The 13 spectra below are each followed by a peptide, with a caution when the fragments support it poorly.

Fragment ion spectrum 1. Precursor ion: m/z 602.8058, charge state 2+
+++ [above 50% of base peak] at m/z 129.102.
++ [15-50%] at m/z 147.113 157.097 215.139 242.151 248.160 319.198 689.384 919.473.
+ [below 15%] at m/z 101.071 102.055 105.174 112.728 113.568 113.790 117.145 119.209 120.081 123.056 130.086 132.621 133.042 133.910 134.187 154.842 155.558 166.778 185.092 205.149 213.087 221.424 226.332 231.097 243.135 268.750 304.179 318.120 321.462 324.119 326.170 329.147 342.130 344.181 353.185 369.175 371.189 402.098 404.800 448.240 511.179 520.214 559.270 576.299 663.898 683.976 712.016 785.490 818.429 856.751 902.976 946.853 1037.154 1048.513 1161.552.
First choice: (+43.01)-LETELQEATK (confidence 0.99)
Molecular formula: C50H85N13O21
Calculated monoisotopic mass: 1203.5983 Da
Precursor error: -1.0 ppm
Bonds covered: 9 of 9
Organism: Homo sapiens
Labelled peaks: 147.113 (y1); 248.160 (y2); 319.198 (y3); 448.240 (y4); 576.299 (y5); 689.384 (y6); 818.429 (y7); 919.473 (y8); 1048.513 (y9); 157.097 (b1); 130.086 (y1-17); 559.270 (y5-17); 369.175 (b3-18); 129.102 (a1); 213.087 (internal-ET-18); 215.139 (internal-EL-28); 231.097 (internal-ET); 242.151 (internal-LQ); 243.135 (internal-EL); 326.170 (internal-TEL-18); 329.147 (internal-QEA); 344.181 (internal-TEL); 353.185 (internal-ELQ-18); 371.189 (internal-ELQ); 101.071 (imm. Q); 102.055 (imm. E)

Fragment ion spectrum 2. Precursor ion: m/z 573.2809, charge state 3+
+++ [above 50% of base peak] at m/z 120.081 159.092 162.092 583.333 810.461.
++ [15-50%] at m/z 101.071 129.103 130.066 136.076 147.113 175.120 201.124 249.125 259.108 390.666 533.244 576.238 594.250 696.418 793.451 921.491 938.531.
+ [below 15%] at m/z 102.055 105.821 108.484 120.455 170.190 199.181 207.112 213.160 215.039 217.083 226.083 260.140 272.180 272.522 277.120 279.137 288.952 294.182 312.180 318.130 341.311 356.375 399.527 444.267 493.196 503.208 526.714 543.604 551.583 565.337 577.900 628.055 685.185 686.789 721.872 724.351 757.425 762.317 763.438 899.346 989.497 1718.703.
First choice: (+42.01)-FSSETWQNLGTLHR (confidence 0.99)
Molecular formula: C76H112N22O24
Calculated monoisotopic mass: 1716.8220 Da
Precursor error: -0.6 ppm
Bonds covered: 8 of 13
Organism: Homo sapiens
Labelled peaks: 175.120 (y1); 312.180 (y2); 583.333 (y5); 696.418 (y6); 810.461 (y7); 938.531 (y8); 277.120 (b2); 493.196 (b4); 921.491 (y8-17); 259.108 (b2-18); 576.238 (b5-18); 762.317 (b6-18); 162.092 (a1); 249.125 (a2); 217.083 (internal-SE); 318.130 (internal-SET); 101.071 (imm. Q); 102.055 (imm. E); 120.081 (imm. F); 159.092 (imm. W)

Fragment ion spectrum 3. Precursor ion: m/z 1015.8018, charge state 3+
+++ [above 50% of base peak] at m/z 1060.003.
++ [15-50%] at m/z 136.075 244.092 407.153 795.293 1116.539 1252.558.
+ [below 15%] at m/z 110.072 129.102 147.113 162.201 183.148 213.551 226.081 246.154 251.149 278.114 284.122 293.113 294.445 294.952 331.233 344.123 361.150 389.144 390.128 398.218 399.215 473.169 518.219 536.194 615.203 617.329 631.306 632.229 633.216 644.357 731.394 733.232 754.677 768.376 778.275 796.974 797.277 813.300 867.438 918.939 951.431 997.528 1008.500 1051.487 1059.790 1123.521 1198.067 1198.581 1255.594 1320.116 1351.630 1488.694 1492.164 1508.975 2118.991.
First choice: ENYENYIPADSFIHVEDYNSPSELAK as its M+1 isotope (confidence 0.90)
Molecular formula: C136H194N32O48
Calculated monoisotopic mass: 3043.3723 Da
Bonds covered: 15 of 25
Organism: Homo sapiens
Labelled peaks: 147.113 (y1); 331.233 (y3); 644.357 (y6); 731.394 (y7); 1008.500 (y9); 1123.521 (y10); 1252.558 (y11); 1351.630 (y12); 1488.694 (y13); 2118.991 (y19); 1060.003 (y19^2); 1116.539 (y20^2); 1198.067 (y21^2); 244.092 (b2); 407.153 (b3); 536.194 (b4); 813.300 (b6); 129.102 (y1-18); 1051.487 (y19-17^2); 226.081 (b2-18); 389.144 (b3-18); 390.128 (b3-17); 632.229 (b5-18); 633.216 (b5-17); 795.293 (b6-18); 251.149 (internal-IH); 278.114 (internal-NY); 284.122 (internal-PAD); 293.113 (internal-YE); 398.218 (internal-FIH); 518.219 (internal-PADSF); 631.306 (internal-PADSFI); 110.072 (imm. H); 136.075 (imm. Y)

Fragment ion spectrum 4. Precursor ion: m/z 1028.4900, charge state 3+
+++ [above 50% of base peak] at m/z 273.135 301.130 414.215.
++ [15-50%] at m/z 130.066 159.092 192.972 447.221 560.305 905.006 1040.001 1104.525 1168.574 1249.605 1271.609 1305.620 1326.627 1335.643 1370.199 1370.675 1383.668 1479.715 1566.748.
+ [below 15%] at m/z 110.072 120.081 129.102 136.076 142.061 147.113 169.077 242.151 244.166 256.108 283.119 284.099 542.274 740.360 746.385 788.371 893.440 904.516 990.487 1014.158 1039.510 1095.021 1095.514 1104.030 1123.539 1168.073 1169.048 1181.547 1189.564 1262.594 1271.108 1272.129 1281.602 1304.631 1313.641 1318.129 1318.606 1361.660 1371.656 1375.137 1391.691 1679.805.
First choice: (+43.01)-N(+0.98)WIQYKEGFGHLSPTGTTEFWLGNEK (confidence 0.45); (+43.01)-NWIQYKEGFGHLSPTGTTEFWLGNEK as its M+1 isotope (confidence 0.35); (+43.01)-NWIQ(+0.98)YKEGFGHLSPTGTTEFWLGNEK (confidence 0.15)
Organism: Homo sapiens
Labelled peaks for the first candidate: 147.113 (y1); 447.221 (y4); 560.305 (y5); 746.385 (y6); 893.440 (y7); 1123.539 (y9); 1281.602 (y11); 1479.715 (y13); 740.360 (y13^2); 1566.748 (y14); 1679.805 (y15); 1039.510 (y19^2); 1104.030 (y20^2); 1168.073 (y21^2); 1249.605 (y22^2); 1313.641 (y23^2); 1370.199 (y24^2); 1262.594 (b21^2); 129.102 (y1-18); 130.066 (y2-17^2); 1095.021 (y20-18^2); 1095.514 (y20-17^2); 1304.631 (y23-18^2); 1361.660 (y24-17^2); 110.072 (imm. H); 120.081 (imm. F); 136.076 (imm. Y); 159.092 (imm. W); 1104.525 (y20^2 13C); 1168.574 (y21^2 13C)

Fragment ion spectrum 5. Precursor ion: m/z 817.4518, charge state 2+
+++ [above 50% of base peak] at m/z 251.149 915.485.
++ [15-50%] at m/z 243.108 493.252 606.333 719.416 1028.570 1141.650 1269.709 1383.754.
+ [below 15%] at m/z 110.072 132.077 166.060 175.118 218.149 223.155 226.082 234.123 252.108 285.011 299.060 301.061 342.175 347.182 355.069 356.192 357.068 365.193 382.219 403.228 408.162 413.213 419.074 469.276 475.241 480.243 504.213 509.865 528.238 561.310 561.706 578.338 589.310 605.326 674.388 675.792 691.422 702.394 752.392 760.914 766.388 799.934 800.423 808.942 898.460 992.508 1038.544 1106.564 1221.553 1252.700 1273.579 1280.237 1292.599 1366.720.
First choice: LHNQLLPNVTTVER (confidence 0.99)
Molecular formula: C71H120N22O22
Calculated monoisotopic mass: 1632.8948 Da
Precursor error: -3.5 ppm
Bonds covered: 9 of 13
Labelled peaks: 175.118 (y1); 403.228 (y3); 605.326 (y5); 915.485 (y8); 1028.570 (y9); 1141.650 (y10); 1269.709 (y11); 1383.754 (y12); 760.914 (y13^2); 251.149 (b2); 365.193 (b3); 493.252 (b4); 606.333 (b5); 719.416 (b6); 800.423 (y7-18); 898.460 (y8-17); 1366.720 (y12-17); 752.392 (y13-17^2); 347.182 (b3-18); 475.241 (b4-18); 589.310 (b5-17); 702.394 (b6-17); 223.155 (a2); 578.338 (a5); 691.422 (a6); 808.942 (precursor-17^2); 243.108 (internal-NQ); 252.108 (internal-HN); 356.192 (internal-NQL); 469.276 (internal-NQLL); 110.072 (imm. H)

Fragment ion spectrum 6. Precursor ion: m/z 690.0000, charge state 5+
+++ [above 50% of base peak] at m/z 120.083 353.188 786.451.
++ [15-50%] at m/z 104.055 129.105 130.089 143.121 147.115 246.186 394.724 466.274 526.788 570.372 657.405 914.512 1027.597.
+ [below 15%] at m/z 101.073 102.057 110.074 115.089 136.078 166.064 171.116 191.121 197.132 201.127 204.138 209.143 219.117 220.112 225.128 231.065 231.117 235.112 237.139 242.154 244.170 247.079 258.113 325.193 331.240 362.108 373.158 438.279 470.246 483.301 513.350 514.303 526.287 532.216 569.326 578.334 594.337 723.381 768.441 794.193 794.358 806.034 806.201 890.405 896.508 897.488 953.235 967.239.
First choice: HLWFFLLLVAAPRWVLSQLQLQESGPGLVK (confidence 0.90)
Molecular formula: C167H257N41O38
Calculated monoisotopic mass: 3444.9438 Da
Precursor error: +5.7 ppm
Bonds covered: 9 of 29
Organism: Homo sapiens
Labelled peaks: 147.115 (y1); 246.186 (y2); 513.350 (y5); 570.372 (y6); 657.405 (y7); 786.451 (y8); 914.512 (y9); 1027.597 (y10); 514.303 (y10^2); 578.334 (y11^2); 129.105 (y1-18); 130.089 (y1-17); 768.441 (y8-18); 896.508 (y9-18); 897.488 (y9-17); 569.326 (y11-18^2); 242.154 (internal-VAA); 325.193 (internal-GPGL); 483.301 (internal-QLQL); 101.073 (imm. Q); 102.057 (imm. E); 110.074 (imm. H); 120.083 (imm. F)

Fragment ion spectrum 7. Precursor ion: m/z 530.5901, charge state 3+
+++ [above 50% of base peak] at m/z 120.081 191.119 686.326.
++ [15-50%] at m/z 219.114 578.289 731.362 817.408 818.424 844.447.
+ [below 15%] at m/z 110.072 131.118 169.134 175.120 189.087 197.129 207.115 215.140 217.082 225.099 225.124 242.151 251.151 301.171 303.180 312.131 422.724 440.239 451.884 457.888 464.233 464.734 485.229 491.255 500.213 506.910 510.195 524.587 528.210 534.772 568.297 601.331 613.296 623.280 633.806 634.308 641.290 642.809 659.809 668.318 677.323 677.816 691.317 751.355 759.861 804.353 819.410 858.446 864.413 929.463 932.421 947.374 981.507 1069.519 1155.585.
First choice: AFSQ(+0.98)SSHLYQHQR (confidence 0.99)
Molecular formula: C69H100N22O22
Calculated monoisotopic mass: 1588.7383 Da
Precursor error: +6.4 ppm
Bonds covered: 12 of 12
Organism: Homo sapiens
Labelled peaks: 175.120 (y1); 303.180 (y2); 440.239 (y3); 568.297 (y4); 731.362 (y5); 844.447 (y6); 422.724 (y6^2); 981.507 (y7); 491.255 (y7^2); 534.772 (y8^2); 578.289 (y9^2); 642.809 (y10^2); 686.326 (y11^2); 457.888 (y11^3); 759.861 (y12^2); 506.910 (y12^3); 219.114 (b2); 633.806 (y10-18^2); 677.323 (y11-18^2); 677.816 (y11-17^2); 191.119 (a2); 524.587 (precursor-18^3); 189.087 (internal-SQ(+0.98)-28); 217.082 (internal-SQ(+0.98)); 225.099 (internal-SH); 251.151 (internal-HL); 312.131 (internal-SSH); 110.072 (imm. H); 120.081 (imm. F)

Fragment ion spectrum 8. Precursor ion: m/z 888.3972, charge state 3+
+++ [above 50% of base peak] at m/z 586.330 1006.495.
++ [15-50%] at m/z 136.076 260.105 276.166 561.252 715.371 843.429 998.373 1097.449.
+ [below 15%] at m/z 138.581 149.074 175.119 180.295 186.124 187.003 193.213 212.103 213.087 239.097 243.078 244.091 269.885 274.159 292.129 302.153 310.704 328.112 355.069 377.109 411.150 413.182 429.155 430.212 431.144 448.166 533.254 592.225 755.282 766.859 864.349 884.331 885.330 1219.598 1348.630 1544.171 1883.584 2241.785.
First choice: MQMGIPDDTYYENVYQEPNVTR (confidence 0.99)
Molecular formula: C115H171N29O40S2
Calculated monoisotopic mass: 2662.1680 Da
Precursor error: +0.7 ppm
Bonds covered: 11 of 21
Organism: Homo sapiens
Labelled peaks: 175.119 (y1); 276.166 (y2); 586.330 (y5); 715.371 (y6); 843.429 (y7); 1006.495 (y8); 1219.598 (y10); 1348.630 (y11); 260.105 (b2); 448.166 (b4); 561.252 (b5); 243.078 (b2-17); 431.144 (b4-17); 533.254 (a5); 212.103 (internal-PN); 213.087 (internal-PD); 244.091 (internal-EN); 292.129 (internal-YQ); 302.153 (internal-MGI); 328.112 (internal-PDD); 430.212 (internal-QMGI); 592.225 (internal-PDDTY); 755.282 (internal-PDDTYY); 136.076 (imm. Y)

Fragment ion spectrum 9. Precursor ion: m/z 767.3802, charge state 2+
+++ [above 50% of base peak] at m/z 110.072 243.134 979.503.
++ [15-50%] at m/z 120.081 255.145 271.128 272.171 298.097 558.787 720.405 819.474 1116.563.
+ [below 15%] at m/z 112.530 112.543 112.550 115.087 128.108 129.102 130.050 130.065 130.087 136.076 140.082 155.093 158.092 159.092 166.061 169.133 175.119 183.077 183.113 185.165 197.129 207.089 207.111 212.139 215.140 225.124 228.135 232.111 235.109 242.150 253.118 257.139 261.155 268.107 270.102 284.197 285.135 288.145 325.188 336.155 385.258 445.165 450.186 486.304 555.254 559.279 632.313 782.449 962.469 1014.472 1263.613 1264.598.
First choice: (+42.01)-DLFHC(+57.02)VSFTLPR (confidence 0.99)
Molecular formula: C70H104N18O19S
Calculated monoisotopic mass: 1532.7446 Da
Precursor error: +0.8 ppm
Bonds covered: 9 of 11
Organism: Homo sapiens
Labelled peaks: 175.119 (y1); 272.171 (y2); 385.258 (y3); 486.304 (y4); 720.405 (y6); 819.474 (y7); 979.503 (y8); 1116.563 (y9); 558.787 (y9^2); 1263.613 (y10); 632.313 (y10^2); 271.128 (b2); 555.254 (b4); 158.092 (y1-17); 255.145 (y2-17); 962.469 (y8-17); 253.118 (b2-18); 130.050 (a1); 243.134 (a2); 197.129 (internal-TL-18); 207.111 (internal-SF-28); 215.140 (internal-TL); 235.109 (internal-SF); 257.139 (internal-FH-28); 270.102 (internal-HC(+57.02)-28); 285.135 (internal-FH); 298.097 (internal-HC(+57.02)); 336.155 (internal-SFT); 445.165 (internal-FHC(+57.02)); 110.072 (imm. H); 120.081 (imm. F)

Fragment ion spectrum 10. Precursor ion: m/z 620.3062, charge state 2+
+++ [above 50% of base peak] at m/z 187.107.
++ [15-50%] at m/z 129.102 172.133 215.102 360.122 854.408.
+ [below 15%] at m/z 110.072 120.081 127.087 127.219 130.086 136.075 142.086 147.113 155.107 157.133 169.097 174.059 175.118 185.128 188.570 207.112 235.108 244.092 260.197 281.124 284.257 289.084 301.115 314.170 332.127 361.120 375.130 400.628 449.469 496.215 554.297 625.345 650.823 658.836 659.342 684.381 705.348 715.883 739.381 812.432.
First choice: (+43.01)-KDVDNAYMIK (confidence 0.98)
Molecular formula: C53H86N14O18S
Calculated monoisotopic mass: 1238.5965 Da
Precursor error: +1.1 ppm
Bonds covered: 5 of 9
Organism: Homo sapiens
Labelled peaks: 147.113 (y1); 260.197 (y2); 554.297 (y4); 739.381 (y6); 854.408 (y7); 129.102 (y1-18); 130.086 (y1-17); 301.115 (internal-DNA); 136.075 (imm. Y)

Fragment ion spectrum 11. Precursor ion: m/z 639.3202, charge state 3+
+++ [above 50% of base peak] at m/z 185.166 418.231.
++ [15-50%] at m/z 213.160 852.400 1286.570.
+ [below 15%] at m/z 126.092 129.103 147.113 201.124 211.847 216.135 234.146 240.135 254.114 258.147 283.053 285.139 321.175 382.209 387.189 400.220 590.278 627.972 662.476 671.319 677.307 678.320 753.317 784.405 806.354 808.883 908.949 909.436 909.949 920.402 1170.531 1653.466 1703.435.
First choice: VLSK(+42.01)EFHLNESGDPSSK (confidence 0.98)
Molecular formula: C83H130N22O30
Calculated monoisotopic mass: 1914.9323 Da
Precursor error: +3.4 ppm
Bonds covered: 12 of 16
Organism: Homo sapiens
Labelled peaks: 147.113 (y1); 234.146 (y2); 321.175 (y3); 418.231 (y4); 590.278 (y6); 677.307 (y7); 806.354 (y8); 920.402 (y9); 1170.531 (y11); 808.883 (y14^2); 852.400 (y15^2); 908.949 (y16^2); 213.160 (b2); 129.103 (y1-18); 216.135 (y2-18); 400.220 (y4-18); 185.166 (a2); 201.124 (internal-LS); 240.135 (internal-SK(+42.01)-18); 258.147 (internal-SK(+42.01)); 387.189 (internal-SK(+42.01)E); 126.092 (imm. K(ac)-17)

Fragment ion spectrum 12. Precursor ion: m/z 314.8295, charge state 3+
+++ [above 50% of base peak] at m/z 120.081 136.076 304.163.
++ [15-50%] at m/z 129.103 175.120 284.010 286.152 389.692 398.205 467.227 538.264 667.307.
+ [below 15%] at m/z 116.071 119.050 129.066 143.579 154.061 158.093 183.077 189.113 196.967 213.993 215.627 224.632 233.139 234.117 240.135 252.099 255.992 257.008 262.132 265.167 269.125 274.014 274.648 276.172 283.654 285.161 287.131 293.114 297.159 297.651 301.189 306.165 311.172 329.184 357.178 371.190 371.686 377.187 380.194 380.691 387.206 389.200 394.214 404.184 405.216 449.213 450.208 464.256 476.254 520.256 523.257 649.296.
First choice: FKEAYER (confidence 0.99)
Molecular formula: C43H63N11O13
Calculated monoisotopic mass: 941.4607 Da
Precursor error: +6.3 ppm
Bonds covered: 6 of 6
Organism: Homo sapiens
Labelled peaks: 175.120 (y1); 304.163 (y2); 467.227 (y3); 234.117 (y3^2); 538.264 (y4); 667.307 (y5); 398.205 (y6^2); 276.172 (b2); 405.216 (b3); 476.254 (b4); 158.093 (y1-17); 286.152 (y2-18); 143.579 (y2-18^2); 449.213 (y3-18); 520.256 (y4-18); 649.296 (y5-18); 389.200 (y6-18^2); 389.692 (y6-17^2); 387.206 (b3-18); 293.114 (internal-YE); 311.172 (internal-KEA-18); 329.184 (internal-KEA); 120.081 (imm. F); 136.076 (imm. Y)

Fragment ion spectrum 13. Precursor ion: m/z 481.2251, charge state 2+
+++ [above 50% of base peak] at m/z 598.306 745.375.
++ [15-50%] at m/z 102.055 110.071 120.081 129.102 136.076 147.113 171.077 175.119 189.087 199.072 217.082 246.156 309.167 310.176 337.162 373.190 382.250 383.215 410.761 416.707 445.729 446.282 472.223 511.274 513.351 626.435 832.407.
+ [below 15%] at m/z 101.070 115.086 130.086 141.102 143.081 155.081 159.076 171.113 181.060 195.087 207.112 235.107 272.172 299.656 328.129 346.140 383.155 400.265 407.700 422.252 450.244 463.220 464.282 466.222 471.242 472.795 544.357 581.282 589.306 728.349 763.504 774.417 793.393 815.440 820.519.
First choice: (+42.01)-SSFSQHAR (confidence 0.99)
Molecular formula: C40H60N14O14
Calculated monoisotopic mass: 960.4413 Da
Precursor error: -5.9 ppm
Bonds covered: 7 of 7
Organism: Homo sapiens
Labelled peaks: 175.119 (y1); 246.156 (y2); 383.215 (y3); 511.274 (y4); 598.306 (y5); 299.656 (y5^2); 745.375 (y6); 373.190 (y6^2); 832.407 (y7); 416.707 (y7^2); 217.082 (b2); 581.282 (y5-17); 728.349 (y6-17); 407.700 (y7-18^2); 199.072 (b2-18); 346.140 (b3-18); 102.055 (a1); 189.087 (a2); 472.223 (precursor-18^2); 207.112 (internal-SF-28); 235.107 (internal-SF); 337.162 (internal-QHA); 101.070 (imm. Q); 110.071 (imm. H); 120.081 (imm. F)

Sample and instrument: The analysed material came from Homo sapiens. The digest was prepared with trypsin. Fragmentation technique: HCD.